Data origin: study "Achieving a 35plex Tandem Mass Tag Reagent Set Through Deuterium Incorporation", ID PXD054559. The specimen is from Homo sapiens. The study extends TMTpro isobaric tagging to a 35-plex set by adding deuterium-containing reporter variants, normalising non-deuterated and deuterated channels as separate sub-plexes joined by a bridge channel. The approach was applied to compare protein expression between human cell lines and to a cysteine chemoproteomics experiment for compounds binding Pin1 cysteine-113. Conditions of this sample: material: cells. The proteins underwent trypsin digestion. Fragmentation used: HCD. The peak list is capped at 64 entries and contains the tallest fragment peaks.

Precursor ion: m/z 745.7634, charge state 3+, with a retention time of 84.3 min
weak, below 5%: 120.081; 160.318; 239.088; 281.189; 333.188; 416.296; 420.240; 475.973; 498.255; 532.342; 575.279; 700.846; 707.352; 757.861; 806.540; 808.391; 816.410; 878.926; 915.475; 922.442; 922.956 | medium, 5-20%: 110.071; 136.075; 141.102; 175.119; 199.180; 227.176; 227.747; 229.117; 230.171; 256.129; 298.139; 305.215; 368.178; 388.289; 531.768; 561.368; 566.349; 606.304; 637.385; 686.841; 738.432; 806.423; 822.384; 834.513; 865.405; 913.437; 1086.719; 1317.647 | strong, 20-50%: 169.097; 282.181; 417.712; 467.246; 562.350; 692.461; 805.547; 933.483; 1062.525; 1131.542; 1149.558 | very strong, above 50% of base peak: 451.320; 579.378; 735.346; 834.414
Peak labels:
ion	m/z
b5	834.414
b4	735.346
y1	451.320
y2	579.378
y3	692.461
b6	933.483
b7	1062.525
b8	1149.558
int(PA)	169.097
y2-NH3	562.350
int(PAL)	282.181
b8-H2O	1131.542
y4	805.547
int(SPA)	256.129
intact tag	305.215
int(EV)	229.117
int(PA-CO)	141.102
b3	606.304
y2-H2O	561.368
a5	806.423
y7	1086.719
b10	1317.647
int(LL-CO)	199.180
int(LL)	227.176
b6-H2O	915.475
b1	420.240
a4	707.352
b5-H2O	816.410
Matches: {"[+304.2071]-DGEEVVESPALLLQK[+304.2071]": "99%"}
PTMs: a TMTpro tag on the N-terminus and a TMTpro tag on K15 | Formula: C87[13C]14H169N19[15N]4O32 | Bonds covered: 12 of 14 | Precursor neutral mass: 2234.268 Da